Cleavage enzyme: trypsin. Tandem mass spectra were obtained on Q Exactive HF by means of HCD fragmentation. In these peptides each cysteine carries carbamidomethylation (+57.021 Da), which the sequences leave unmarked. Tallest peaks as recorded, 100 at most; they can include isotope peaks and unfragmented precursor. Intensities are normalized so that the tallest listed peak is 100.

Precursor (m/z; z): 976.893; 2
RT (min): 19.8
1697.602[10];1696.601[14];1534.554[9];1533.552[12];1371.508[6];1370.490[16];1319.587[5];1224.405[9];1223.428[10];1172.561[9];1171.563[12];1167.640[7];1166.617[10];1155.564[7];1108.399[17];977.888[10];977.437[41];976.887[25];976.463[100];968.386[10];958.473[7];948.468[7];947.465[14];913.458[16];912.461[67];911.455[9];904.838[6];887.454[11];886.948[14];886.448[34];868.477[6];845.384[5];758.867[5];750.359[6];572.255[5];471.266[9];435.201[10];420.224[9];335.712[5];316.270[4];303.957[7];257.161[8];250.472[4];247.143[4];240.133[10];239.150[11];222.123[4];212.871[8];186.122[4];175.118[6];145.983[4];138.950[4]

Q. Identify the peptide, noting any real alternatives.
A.
* KQYYFDCSCEHCQK, secure, 99%

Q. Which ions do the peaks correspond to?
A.
239.150,b2-H2O
240.133,b2-NH3
257.161,b2
420.224,b3
435.201,y3
572.255,y4
845.384,b6
968.386,p-NH3++
976.887,p++
1108.399,y8
1223.428,y9
1370.490,y10
1533.552,y11
1534.554,y11 isotope
1696.601,y12
1697.602,y12 isotope